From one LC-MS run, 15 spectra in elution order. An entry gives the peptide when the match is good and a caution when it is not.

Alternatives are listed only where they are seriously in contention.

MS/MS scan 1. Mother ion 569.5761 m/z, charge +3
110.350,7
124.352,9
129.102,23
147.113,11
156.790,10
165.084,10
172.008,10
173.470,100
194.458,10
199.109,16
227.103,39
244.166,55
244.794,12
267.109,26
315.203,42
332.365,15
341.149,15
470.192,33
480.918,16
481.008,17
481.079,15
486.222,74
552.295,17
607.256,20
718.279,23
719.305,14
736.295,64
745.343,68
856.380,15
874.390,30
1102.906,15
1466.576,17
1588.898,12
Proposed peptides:
1. EHPEGGEPEDDEAPAK | 90%
Calculated mass: 1705.7067 Da; Intensity explained: 58%; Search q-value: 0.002; Source protein: Cell growth-regulating nucleolar protein (LYAR, Q9NX58); Protein positions: 291-306; Peptide ends: one end was not made by the enzyme
Peak labels:
147.113: y1 +K
315.203: y3 +PA
745.343: y7
874.390: y8 +E
486.222: y9^2+ +P
267.109: b2 +EH
607.256: b6
736.295: b7 +E
129.102: y1-H2O
856.380: y8-H2O
718.279: b7-H2O
199.109: int(PE-CO)
227.103: int(PE)
341.149: int(PEGG)
470.192: int(PEGGE)

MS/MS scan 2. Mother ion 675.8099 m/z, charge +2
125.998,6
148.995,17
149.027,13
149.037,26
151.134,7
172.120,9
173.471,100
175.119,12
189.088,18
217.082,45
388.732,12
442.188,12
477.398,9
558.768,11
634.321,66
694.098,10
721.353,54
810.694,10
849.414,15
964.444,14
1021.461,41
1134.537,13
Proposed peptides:
1. SELGN(deam)QSPSTSSR | 99%
Calculated mass: 1349.6059 Da; Intensity explained: 56%; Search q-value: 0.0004; Source protein: Torsin-1A-interacting protein 1 (TOR1AIP1, Q5JTV8); Protein positions: 309-321
Peak labels:
175.119: y1 +R
634.321: y6
721.353: y7 +S
849.414: y8 +Q
964.444: y9 +N(deam)
1021.461: y10 +G
1134.537: y11 +L
217.082: b2 +SE
558.768: y11-H2O^2+
189.088: a2

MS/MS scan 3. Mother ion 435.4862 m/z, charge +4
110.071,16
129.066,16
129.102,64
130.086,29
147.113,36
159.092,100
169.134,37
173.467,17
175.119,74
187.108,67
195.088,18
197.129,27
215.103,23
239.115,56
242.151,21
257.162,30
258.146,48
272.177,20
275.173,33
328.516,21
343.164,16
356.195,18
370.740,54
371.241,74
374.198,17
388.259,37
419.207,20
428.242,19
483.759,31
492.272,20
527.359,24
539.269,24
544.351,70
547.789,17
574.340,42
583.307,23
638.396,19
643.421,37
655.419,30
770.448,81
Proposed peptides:
1. THKGDIK(cm)QQAWIQK | 55%
2. THK(cm)GDIKQQAWIQK | 15%
Peak labels (best match):
147.113: y1 +K
275.173: y2 +Q
388.259: y3 +I
574.340: y4 +W
239.115: b2 +TH
483.759: b8^2+
547.789: b9^2+ +Q
583.307: b10^2+ +A
129.102: y1-H2O
130.086: y1-NH3
257.162: y2-H2O
258.146: y2-NH3
539.269: b9-NH3^2+
110.071: H immonium
159.092: W immonium

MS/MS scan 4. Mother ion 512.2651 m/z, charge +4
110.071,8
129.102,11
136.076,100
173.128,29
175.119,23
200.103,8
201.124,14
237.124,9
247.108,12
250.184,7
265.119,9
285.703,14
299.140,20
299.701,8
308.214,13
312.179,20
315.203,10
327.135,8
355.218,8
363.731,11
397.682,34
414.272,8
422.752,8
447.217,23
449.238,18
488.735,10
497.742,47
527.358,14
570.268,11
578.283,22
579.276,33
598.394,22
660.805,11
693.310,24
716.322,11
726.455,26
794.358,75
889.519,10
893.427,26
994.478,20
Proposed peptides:
1. KK(cm)VLAQYYTVTDEHHR | 60%
2. K(cm)KVLAQYYTVTDEHHR | 10%
Peak labels (best match):
175.119: y1 +R
312.179: y2 +H
449.238: y3 +H
578.283: y4 +E
693.310: y5 +D
794.358: y6 +T
397.682: y6^2+
893.427: y7 +V
447.217: y7^2+
994.478: y8 +T
497.742: y8^2+
579.276: y9^2+ +Y
660.805: y10^2+ +Y
315.203: b2 +KK(cm)
414.272: b3 +V
527.358: b4 +L
598.394: b5 +A
299.701: b5^2+
726.455: b6 +Q
363.731: b6^2+
889.519: b7 +Y
488.735: y8-H2O^2+
570.268: y9-H2O^2+
716.322: y11-NH3^2+
355.218: b6-NH3^2+
173.128: int(TV-CO)
200.103: int(AQ)
201.124: int(TV)
237.124: int(YT-CO)
247.108: int(YT-H2O)
265.119: int(YT)
299.140: int(YY-CO)
327.135: int(YY)
110.071: H immonium
136.076: Y immonium

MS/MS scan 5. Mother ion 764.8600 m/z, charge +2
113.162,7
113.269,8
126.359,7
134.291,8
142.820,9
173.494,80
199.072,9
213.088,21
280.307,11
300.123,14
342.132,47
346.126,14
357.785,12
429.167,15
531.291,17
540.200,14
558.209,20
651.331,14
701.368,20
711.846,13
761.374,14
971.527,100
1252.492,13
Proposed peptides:
1. PDSEEPITETASPR | 90%
Calculated mass: 1527.7053 Da; Intensity explained: 47%; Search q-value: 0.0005; Source protein: EH domain-binding protein 1 (EHBP1, Q8NDI1); Protein positions: 284-297; Peptide ends: one end was not made by the enzyme
Peak labels:
531.291: y5
761.374: y7 +TE
971.527: y9 +PI
213.088: b2 +PD
300.123: b3 +S
429.167: b4 +E
558.209: b5 +E
540.200: b5-H2O
346.126: int(SEE)

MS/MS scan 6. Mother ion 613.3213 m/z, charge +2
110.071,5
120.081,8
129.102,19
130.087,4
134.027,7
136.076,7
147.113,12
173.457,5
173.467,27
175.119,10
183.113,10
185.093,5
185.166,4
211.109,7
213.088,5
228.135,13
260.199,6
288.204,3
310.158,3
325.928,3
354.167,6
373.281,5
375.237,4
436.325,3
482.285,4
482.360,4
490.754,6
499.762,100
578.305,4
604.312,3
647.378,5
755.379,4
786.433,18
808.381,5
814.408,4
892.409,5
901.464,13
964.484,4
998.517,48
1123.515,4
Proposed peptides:
1. LNPDGK(bio)SIR | 90%
Calculated mass: 1224.6285 Da; Intensity explained: 57%; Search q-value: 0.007; Source protein: DnaJ homolog subfamily B member 1 (DNAJB1, P25685); Protein positions: 190-198
Peak labels:
175.119: y1 +R
288.204: y2 +I
375.237: y3 +S
786.433: y5 +GK(bio)
901.464: y6 +D
998.517: y7 +P
499.762: y7^2+
228.135: b2 +LN
490.754: y7-H2O^2+
211.109: b2-NH3
604.312: p-H2O^2+
185.093: int(PD-CO)
213.088: int(PD)

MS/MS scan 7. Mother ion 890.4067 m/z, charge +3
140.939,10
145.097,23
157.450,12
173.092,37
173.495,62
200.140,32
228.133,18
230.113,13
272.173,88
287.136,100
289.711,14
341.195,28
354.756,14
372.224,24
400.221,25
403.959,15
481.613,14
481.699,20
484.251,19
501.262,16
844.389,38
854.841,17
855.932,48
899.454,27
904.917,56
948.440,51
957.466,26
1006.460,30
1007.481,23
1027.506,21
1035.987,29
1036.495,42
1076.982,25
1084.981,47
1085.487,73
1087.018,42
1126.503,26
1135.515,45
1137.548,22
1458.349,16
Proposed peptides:
1. TANLTGTDSPETDASASLQQNKS(ph)PR | 90%
Calculated mass: 2668.1977 Da; Intensity explained: 68%; Source protein: Partitioning defective 3 homolog B (PARD3B, Q8TEW8); Protein positions: 330-354
Peak labels:
272.173: y2 +PR
1137.548: y9
904.917: y16^2+
948.440: y17^2+ +S
1084.981: y20^2+ +GTD
1135.515: y21^2+ +T
173.092: b2 +TA
287.136: b3 +N
400.221: b4 +L
341.195: y3-H3PO4
855.932: y16-H3PO4^2+
1007.481: y19-H3PO4^2+
1035.987: y20-H3PO4^2+
1126.503: y21-H2O^2+
145.097: a2
372.224: a4
200.140: int(NL-CO)
228.133: int(NL)
230.113: int(ASA)
484.251: int(LQQN)
1036.495: y20-H3PO4^2+ isotope
1085.487: y20^2+ isotope

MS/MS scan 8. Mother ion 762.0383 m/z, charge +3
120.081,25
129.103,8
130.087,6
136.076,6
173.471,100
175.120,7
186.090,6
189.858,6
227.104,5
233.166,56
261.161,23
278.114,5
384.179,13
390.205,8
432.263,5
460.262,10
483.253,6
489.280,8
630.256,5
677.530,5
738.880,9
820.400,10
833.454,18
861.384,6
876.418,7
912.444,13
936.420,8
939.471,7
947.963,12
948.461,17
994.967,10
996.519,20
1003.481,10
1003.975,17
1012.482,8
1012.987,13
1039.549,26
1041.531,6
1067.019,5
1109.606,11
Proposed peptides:
1. FIEAGQYNS(fo)HLYGTSVQSVR | 35%
Peak labels:
175.120: y1 +R
489.280: y4 +QSV
833.454: y8
996.519: y9 +Y
1109.606: y10 +L
912.444: y16^2+
947.963: y17^2+ +A
1012.482: y18^2+ +E
261.161: b2 +FI
390.205: b3 +E
1003.481: y18-H2O^2+
1003.975: y18-NH3^2+
233.166: a2
186.090: int(GQ)
278.114: int(YN)
120.081: F immonium
136.076: Y immonium
948.461: y17^2+ isotope
1012.987: y18^2+ isotope

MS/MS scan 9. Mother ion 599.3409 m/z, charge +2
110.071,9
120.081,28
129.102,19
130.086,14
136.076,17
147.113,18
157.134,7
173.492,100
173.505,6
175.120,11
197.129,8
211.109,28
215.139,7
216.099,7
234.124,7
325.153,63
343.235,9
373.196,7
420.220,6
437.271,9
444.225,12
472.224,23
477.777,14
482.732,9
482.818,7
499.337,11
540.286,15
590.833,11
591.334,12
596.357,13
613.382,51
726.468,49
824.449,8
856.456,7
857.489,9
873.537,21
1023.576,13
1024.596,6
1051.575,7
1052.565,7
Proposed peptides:
1. LD(-h2o)NFINRPVK | 85%
Calculated mass: 1196.6666 Da; Intensity explained: 61%; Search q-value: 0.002; Source protein: Bifunctional ligase/repressor BirA (birA, P06709); Protein positions: 268-277
Peak labels:
147.113: y1 +K
343.235: y3 +PV
499.337: y4 +R
613.382: y5 +N
726.468: y6 +I
873.537: y7 +F
437.271: y7^2+
211.109: b2 +LD(-h2o)
325.153: b3 +N
472.224: b4 +F
1051.575: b9
129.102: y1-H2O
130.086: y1-NH3
596.357: y5-NH3
444.225: a4
1023.576: a9
590.833: p-NH3^2+
197.129: int(PV)
120.081: F immonium
591.334: p-NH3^2+ isotope

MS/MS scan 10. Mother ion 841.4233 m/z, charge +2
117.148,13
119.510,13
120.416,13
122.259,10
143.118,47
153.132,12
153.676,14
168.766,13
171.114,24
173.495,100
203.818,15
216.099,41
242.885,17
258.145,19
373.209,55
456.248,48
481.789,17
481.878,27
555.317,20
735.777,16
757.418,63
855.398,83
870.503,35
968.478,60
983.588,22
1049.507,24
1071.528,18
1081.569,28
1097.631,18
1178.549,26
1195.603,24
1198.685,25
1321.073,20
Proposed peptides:
1. GISQTNLITTVT(ph)PEK | 99%
Calculated mass: 1680.8335 Da; Intensity explained: 65%; Source protein: Band 4.1-like protein 3 (EPB41L3, Q9Y2J2); Protein positions: 458-472
Peak labels:
373.209: y3 +PEK
855.398: y7
968.478: y8 +I
1081.569: y9 +L
1195.603: y10 +N
171.114: b2 +GI
258.145: b3 +S
456.248: y4-H3PO4
555.317: y5-H3PO4
757.418: y7-H3PO4
870.503: y8-H3PO4
983.588: y9-H3PO4
1097.631: y10-H3PO4
1178.549: y10-NH3
1198.685: y11-H3PO4
143.118: a2
216.099: int(SQ)

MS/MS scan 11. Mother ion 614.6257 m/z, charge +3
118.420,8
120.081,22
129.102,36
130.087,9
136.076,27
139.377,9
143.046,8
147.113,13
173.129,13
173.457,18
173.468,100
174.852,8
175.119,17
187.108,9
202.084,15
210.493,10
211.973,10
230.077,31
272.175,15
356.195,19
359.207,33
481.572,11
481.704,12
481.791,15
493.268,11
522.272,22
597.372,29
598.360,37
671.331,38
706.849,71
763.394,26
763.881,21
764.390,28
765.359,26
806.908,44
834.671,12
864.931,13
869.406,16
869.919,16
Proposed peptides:
1. NDSLAGVVIADNEYPSR plus a sodium ion in place of a proton (+21.982 Da), site not determined | 90%
Source protein: Synaptobrevin homolog YKT6 (YKT6, O15498); Protein positions: 72-88
Peak labels:
175.119: y1 +R
359.207: y3 +PS
522.272: y4 +Y
765.359: y6 +NE
671.331: y12^2+
706.849: y13^2+ +A
763.394: y14^2+ +L
806.908: y15^2+ +S
230.077: b2 +ND
202.084: a2
136.076: Y immonium

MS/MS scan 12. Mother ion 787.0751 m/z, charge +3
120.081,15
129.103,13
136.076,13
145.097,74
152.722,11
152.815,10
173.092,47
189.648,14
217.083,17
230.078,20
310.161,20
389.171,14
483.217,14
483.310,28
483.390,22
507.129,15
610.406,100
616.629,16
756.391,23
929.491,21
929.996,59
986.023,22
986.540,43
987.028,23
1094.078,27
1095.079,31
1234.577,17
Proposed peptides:
1. TASEINFDK(bio)LQFEPPLRK | 25%
Peak labels:
610.406: y5
929.491: y13^2+
986.023: y14^2+ +I
1094.078: y16^2+ +SE
173.092: b2 +TA
389.171: b4 +SE
129.103: y1-H2O
145.097: a2
217.083: int(SE)
120.081: F immonium

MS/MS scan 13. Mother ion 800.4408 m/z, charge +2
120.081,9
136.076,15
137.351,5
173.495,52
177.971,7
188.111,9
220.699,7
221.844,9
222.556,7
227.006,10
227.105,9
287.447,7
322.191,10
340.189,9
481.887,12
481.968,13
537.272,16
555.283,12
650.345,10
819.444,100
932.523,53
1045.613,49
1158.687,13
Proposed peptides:
1. ASGPELILPASIEFR | 90%
Calculated mass: 1598.8668 Da; Intensity explained: 63%; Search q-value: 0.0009; Source protein: Afadin (AFDN, P55196); Protein positions: 594-608; Peptide ends: one end was not made by the enzyme
Peak labels:
322.191: y2 +FR
819.444: y7
932.523: y8 +L
1045.613: y9 +I
1158.687: y10 +L
555.283: b6
537.272: b6-H2O
227.105: int(PE)
340.189: int(PEL)
120.081: F immonium

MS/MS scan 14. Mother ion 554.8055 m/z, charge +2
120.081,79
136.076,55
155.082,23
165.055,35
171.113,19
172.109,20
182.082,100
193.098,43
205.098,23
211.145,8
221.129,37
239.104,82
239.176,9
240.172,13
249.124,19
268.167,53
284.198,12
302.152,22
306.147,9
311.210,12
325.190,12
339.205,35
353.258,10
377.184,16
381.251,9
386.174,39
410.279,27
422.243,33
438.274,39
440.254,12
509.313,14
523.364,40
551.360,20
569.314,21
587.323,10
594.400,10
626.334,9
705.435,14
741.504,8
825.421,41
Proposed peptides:
1. LGLPGLATFGY | 99%
Calculated mass: 1107.5964 Da; Intensity explained: 77%; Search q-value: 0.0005; Source protein: Integrin alpha-3 (ITGA3, P26006); Protein positions: 422-432; Peptide ends: one end was not made by the enzyme
Peak labels:
182.082: y1 +Y
239.104: y2 +G
386.174: y3 +F
825.421: y8
171.113: b2 +LG
284.198: b3 +L
381.251: b4 +P
438.274: b5 +G
551.360: b6 +L
705.435: b8-H2O
353.258: a4
410.279: a5
523.364: a6
155.082: int(PG)
205.098: int(FG)
211.145: int(LP)
221.129: int(TF-CO)
249.124: int(TF)
268.167: int(GLP)
306.147: int(TFG)
325.190: int(GLPG)
339.205: int(PGLA)
377.184: int(ATFG)
440.254: int(PGLAT)
587.323: int(PGLATF)
120.081: F immonium
136.076: Y immonium

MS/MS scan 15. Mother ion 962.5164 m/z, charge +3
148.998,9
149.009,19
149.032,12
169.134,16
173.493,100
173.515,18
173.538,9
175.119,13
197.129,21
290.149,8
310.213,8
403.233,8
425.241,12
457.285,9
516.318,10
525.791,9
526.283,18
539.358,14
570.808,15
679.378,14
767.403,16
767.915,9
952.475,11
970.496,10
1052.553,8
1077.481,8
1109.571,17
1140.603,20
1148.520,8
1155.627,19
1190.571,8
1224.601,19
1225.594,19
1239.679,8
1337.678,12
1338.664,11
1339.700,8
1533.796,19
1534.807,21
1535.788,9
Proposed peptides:
1. Q(deam)ILGQLDGGSVAVLPVIDSTNQYLLDR | 50%
2. QILGQ(deam)LDGGSVAVLPVIDSTNQYLLDR | 30%
Source protein: Bifunctional ligase/repressor BirA (birA, P06709); Protein positions: 71-97
Peak labels (best match):
175.119: y1 +R
290.149: y2 +D
403.233: y3 +L
516.318: y4 +L
679.378: y5 +Y
1109.571: y9
1224.601: y10 +D
1337.678: y11 +I
1533.796: y13 +PV
767.403: y13^2+
970.496: b10
1140.603: b12 +VA
1239.679: b13 +V
952.475: b10-H2O
1052.553: b11-NH3
310.213: int(VLP)
425.241: int(PVID)
1225.594: y10 isotope
1534.807: y13 isotope

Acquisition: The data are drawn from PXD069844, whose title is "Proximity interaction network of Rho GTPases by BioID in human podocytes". In terms of species, the sample is from Homo sapiens. Experimental condition: material: immortalized podocytes, streptavidin pulldown; treatment: BioID bait Rac1; genotype: wild type. enzyme=trypsin. Mass spectrometer used: Orbitrap Fusion.